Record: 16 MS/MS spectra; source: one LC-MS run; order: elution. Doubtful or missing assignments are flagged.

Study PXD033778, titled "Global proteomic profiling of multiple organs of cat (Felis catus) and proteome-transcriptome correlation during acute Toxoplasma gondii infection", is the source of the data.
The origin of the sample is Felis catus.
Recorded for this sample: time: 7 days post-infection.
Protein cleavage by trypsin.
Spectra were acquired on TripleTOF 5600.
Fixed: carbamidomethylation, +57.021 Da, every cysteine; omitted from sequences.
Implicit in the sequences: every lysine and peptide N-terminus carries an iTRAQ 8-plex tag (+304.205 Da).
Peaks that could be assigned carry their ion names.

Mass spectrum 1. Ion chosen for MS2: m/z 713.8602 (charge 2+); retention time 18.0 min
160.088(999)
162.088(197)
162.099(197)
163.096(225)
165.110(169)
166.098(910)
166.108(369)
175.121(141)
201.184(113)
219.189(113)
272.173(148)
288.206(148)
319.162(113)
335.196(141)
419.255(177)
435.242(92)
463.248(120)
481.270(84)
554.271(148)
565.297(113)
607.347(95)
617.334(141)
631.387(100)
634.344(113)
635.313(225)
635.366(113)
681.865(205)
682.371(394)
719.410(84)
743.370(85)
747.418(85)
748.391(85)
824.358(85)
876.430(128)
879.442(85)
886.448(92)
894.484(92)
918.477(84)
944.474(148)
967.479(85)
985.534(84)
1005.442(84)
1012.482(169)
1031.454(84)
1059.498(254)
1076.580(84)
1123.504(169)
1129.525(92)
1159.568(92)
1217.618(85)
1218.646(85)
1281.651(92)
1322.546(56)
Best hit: unknown

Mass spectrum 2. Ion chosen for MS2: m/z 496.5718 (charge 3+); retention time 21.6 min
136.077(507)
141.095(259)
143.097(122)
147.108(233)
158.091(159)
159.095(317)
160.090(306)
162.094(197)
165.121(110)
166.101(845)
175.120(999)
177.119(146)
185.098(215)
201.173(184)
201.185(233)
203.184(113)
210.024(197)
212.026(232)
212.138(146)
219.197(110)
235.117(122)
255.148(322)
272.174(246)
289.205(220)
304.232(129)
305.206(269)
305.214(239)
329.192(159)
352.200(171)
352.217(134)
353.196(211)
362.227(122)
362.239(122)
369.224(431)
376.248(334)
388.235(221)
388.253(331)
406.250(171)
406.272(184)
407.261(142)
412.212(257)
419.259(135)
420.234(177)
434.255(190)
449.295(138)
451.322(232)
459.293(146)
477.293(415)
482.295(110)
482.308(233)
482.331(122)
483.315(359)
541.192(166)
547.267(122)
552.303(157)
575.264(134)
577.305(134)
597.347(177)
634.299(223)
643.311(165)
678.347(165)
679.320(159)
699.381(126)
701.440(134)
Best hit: not identified

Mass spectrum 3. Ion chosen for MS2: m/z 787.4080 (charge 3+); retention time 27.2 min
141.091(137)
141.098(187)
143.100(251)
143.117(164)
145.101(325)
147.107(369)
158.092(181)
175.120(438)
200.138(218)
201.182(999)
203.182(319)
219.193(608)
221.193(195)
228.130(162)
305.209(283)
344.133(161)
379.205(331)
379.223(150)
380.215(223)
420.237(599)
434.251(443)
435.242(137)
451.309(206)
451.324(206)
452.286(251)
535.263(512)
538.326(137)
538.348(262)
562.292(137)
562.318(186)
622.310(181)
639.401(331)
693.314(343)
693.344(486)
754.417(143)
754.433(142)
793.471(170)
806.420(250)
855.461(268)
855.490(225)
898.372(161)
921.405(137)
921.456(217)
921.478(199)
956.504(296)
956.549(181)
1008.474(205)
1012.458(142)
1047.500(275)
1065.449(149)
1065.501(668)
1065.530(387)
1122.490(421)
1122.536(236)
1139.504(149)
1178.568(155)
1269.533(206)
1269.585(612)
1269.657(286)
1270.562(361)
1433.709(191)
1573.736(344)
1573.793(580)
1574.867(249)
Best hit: no peptide assigned

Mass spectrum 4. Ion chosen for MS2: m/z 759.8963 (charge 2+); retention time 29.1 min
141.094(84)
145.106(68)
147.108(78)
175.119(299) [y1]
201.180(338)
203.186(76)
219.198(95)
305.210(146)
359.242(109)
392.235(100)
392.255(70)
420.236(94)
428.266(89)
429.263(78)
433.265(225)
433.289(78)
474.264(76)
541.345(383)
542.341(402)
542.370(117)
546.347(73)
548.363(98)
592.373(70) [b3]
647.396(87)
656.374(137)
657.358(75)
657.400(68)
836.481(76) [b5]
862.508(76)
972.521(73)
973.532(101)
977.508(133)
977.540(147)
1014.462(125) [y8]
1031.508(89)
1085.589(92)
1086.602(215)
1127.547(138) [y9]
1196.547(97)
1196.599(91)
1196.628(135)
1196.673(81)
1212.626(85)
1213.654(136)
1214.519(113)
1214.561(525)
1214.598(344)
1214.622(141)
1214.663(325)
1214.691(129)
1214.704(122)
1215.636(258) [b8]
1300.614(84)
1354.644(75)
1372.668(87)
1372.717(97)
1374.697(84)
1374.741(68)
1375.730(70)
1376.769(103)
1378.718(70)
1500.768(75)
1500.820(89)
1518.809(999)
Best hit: SLSLMYESER
ID confidence: leaning, 75%
Runners-up: none in contention

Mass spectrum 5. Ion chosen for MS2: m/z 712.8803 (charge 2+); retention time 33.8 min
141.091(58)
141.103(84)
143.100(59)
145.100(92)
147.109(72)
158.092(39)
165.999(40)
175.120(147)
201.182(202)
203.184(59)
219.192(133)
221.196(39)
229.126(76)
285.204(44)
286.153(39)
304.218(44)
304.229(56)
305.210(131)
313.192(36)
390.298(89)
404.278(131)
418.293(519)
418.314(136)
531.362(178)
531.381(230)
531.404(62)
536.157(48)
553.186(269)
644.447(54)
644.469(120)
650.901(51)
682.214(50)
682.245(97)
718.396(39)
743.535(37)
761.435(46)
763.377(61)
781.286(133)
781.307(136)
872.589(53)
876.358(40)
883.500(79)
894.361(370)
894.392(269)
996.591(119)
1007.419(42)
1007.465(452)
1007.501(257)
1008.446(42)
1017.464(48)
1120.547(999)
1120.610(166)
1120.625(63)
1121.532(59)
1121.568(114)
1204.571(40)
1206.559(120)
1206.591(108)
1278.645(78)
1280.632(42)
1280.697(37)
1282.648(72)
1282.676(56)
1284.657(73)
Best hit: no reliable match

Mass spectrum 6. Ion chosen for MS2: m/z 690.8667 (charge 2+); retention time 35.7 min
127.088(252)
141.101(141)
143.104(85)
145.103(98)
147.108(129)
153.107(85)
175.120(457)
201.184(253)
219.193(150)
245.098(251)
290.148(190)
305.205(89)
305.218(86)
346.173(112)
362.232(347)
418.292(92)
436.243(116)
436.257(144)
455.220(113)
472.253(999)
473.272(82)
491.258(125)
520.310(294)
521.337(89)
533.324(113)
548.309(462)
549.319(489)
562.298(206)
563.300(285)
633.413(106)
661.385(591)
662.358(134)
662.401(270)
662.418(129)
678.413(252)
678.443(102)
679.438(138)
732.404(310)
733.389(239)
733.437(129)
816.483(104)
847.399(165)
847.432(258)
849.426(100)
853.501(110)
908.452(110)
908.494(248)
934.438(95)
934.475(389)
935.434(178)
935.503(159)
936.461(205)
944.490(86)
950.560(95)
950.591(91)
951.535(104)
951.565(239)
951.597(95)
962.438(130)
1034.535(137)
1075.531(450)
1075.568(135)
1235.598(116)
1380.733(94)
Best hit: not identified

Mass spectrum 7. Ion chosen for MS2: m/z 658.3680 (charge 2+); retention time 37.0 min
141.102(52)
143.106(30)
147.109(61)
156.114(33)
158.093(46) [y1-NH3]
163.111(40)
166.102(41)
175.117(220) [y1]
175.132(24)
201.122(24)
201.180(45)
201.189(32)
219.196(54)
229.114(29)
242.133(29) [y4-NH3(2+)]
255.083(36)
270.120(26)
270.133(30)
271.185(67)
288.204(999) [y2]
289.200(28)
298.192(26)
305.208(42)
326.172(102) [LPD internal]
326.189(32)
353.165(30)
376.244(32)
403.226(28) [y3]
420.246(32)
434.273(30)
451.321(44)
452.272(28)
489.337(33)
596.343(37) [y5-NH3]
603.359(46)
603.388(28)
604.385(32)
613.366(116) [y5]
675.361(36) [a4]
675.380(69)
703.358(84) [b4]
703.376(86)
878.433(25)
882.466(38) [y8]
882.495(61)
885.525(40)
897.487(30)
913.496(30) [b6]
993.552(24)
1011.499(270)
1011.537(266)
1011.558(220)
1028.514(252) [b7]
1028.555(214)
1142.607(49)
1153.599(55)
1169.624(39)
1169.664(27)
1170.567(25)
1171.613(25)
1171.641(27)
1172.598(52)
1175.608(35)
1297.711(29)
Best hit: EDGPLPDLR
ID confidence: doubtful, 35%
Runners-up: none in contention

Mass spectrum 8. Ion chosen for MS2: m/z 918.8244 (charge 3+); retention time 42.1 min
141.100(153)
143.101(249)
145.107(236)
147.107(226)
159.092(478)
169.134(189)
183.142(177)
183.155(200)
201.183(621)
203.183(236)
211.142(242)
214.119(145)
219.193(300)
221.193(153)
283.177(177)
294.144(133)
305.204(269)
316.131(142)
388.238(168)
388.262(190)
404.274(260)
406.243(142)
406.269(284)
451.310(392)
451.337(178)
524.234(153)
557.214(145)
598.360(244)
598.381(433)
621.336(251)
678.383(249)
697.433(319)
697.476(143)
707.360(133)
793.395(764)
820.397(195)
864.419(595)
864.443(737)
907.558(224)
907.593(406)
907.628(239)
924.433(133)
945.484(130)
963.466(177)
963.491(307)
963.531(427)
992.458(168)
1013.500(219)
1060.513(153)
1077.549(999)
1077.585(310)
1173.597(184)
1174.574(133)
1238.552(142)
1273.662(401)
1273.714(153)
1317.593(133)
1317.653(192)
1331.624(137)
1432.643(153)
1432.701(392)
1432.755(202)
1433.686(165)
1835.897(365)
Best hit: unidentified

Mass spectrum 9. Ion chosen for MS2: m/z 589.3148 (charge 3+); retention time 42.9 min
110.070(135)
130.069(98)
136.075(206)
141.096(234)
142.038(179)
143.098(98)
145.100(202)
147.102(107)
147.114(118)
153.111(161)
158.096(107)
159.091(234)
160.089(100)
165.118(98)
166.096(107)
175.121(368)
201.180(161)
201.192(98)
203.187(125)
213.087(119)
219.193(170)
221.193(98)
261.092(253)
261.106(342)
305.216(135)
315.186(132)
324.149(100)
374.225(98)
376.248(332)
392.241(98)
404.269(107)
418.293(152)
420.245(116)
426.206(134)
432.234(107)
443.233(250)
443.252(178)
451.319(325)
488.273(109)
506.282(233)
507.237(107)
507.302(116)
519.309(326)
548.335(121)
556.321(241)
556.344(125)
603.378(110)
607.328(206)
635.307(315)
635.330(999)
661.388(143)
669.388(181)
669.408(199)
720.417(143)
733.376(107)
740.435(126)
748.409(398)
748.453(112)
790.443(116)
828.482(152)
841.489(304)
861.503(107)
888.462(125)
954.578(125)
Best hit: unknown

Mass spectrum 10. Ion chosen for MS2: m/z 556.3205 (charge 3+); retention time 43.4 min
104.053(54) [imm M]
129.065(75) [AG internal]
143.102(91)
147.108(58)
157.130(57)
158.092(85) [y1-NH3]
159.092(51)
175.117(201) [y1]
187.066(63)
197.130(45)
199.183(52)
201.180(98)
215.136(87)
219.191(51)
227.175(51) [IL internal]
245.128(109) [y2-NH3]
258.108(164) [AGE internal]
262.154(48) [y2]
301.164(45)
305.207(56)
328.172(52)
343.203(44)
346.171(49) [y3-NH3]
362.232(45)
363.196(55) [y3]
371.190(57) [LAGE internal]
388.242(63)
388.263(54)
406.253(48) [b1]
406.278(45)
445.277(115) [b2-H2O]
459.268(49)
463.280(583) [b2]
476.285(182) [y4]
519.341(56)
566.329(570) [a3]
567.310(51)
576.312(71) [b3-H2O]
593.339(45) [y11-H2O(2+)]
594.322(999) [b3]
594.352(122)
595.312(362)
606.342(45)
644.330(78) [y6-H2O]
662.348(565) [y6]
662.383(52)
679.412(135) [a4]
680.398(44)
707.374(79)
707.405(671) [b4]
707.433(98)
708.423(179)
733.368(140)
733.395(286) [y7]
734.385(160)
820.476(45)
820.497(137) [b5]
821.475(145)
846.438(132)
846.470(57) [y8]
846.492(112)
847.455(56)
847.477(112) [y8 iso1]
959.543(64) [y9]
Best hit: TGMILLAGEITSR selected as M+1
ID confidence: fairly confident, 90%
Runners-up: none in contention
Molecular formula: C65[13C]7H128N19[15N]O22S

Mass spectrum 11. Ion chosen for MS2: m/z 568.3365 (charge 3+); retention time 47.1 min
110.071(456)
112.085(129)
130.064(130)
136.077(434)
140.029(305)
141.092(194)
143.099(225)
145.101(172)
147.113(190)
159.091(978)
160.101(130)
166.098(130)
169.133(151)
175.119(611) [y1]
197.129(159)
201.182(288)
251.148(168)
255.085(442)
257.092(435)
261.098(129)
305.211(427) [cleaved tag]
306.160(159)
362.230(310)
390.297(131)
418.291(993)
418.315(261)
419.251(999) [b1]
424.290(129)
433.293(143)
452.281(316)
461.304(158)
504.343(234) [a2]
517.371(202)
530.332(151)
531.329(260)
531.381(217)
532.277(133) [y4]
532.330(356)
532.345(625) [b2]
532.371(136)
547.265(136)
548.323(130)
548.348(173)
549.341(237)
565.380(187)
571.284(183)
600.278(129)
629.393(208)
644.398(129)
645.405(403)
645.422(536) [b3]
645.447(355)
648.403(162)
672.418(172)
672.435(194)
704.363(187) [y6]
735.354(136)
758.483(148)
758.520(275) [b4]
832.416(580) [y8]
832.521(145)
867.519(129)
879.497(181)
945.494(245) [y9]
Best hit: NLLLLGATAIEDR
ID confidence: fairly confident, 85%
Runners-up: none in contention
Molecular formula: C68[13C]7H131N20[15N]O23 | Precursor mass error: -3.2 ppm | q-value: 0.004

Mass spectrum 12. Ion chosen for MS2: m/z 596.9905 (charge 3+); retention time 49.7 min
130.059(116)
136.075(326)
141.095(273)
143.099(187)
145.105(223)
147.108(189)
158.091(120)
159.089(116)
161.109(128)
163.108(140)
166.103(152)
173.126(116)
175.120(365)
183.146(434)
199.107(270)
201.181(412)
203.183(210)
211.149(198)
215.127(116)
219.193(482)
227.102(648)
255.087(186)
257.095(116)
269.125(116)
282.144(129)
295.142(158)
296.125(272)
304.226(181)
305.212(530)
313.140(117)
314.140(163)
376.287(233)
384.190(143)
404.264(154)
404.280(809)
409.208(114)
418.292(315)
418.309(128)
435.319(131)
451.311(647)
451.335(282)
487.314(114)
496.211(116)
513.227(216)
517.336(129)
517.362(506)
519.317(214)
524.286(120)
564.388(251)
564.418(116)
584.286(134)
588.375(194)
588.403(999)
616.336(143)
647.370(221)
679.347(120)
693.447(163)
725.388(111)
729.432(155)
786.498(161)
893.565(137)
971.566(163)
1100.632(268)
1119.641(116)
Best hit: no reliable match

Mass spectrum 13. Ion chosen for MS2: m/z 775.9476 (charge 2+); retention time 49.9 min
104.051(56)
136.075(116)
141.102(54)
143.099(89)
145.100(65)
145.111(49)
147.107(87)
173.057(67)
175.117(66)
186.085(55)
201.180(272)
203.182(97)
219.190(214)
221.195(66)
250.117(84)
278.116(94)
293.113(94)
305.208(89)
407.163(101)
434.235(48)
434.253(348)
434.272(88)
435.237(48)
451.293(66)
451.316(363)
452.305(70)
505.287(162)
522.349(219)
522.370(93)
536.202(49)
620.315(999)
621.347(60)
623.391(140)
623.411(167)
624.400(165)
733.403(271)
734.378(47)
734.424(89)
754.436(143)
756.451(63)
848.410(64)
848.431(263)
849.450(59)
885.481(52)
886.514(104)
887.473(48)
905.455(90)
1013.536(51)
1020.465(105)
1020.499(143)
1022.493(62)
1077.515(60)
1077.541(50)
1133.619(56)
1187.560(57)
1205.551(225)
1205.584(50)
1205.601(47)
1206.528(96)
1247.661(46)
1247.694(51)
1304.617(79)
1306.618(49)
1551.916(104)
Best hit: no peptide assigned

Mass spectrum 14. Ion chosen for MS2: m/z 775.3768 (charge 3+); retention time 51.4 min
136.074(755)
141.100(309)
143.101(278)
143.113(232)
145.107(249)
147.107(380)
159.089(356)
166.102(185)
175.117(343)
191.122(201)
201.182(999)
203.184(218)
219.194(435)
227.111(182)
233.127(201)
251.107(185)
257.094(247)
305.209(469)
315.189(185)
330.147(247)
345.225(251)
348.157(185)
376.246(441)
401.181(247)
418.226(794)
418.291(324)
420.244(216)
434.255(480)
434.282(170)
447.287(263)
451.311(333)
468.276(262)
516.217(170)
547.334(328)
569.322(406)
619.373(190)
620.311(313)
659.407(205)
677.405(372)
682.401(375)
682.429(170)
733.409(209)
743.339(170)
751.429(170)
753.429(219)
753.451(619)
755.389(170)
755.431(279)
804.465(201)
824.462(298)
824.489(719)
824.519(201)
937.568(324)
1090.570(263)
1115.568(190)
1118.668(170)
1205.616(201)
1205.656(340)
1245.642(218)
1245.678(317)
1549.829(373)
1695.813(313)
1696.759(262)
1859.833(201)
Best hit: unidentified

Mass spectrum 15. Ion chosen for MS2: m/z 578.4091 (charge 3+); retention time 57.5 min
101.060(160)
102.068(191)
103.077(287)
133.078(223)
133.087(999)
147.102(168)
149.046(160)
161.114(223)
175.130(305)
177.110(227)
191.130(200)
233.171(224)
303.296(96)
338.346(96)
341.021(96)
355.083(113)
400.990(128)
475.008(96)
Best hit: unidentified

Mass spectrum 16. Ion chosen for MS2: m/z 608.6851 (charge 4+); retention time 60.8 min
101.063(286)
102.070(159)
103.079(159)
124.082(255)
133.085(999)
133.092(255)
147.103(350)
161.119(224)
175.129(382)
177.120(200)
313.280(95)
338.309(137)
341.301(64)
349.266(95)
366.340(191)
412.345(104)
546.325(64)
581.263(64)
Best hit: unidentified